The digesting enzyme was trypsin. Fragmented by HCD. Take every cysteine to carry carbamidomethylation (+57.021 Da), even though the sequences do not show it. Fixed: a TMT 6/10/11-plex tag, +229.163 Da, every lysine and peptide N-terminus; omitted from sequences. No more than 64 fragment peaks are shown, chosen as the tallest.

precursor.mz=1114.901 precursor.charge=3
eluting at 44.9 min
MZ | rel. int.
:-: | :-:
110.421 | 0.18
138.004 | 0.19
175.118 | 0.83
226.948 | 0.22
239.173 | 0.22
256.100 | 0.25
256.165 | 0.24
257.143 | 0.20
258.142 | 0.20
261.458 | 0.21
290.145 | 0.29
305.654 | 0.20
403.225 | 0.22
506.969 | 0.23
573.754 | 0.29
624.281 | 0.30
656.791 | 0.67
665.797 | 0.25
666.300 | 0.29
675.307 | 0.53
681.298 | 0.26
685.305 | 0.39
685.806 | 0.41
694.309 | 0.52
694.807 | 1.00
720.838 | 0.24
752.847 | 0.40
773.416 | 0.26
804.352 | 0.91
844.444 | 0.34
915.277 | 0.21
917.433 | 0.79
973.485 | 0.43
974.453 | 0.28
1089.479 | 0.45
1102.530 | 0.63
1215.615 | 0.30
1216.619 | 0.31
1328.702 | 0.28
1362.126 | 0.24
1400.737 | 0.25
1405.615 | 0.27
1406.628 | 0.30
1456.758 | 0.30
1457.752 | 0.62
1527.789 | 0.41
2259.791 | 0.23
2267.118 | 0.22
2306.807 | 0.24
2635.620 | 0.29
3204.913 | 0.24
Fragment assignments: y_1 at 175.118, y_2 at 290.145, y_3 at 403.225, y_6 at 773.416, y_7 at 844.444, y_8 at 973.485, y_9 at 1102.530, y_10 at 1215.615, y_11 at 1328.702, y_13 at 1456.758, y_14 at 1527.789, b_4 at 675.307, b_5 at 804.352, b_6 at 917.433, b_7 at 974.453, b_8 at 1089.479, b_12 at 1405.615, int GVV at 256.165, int TGV at 258.142, y_10 M+1 at 1216.619, b_12 M+1 at 1406.628
Putative peptide: SQDDEIGDGTTGVVVLAGALLEEAEQLLDR (very high, 99%)
Elemental formula: C139[13C]4H237N36[15N]O54; Monoisotopic mass: 3341.7041 Da; Matched intensity: 48%; Cleavages seen: 17 of 29; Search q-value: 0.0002; Precursor neutral mass: 3341.681 Da; Order not shown by the fragments: S1-D4, G9-G12, V13-L16, G18-A19, E25-L27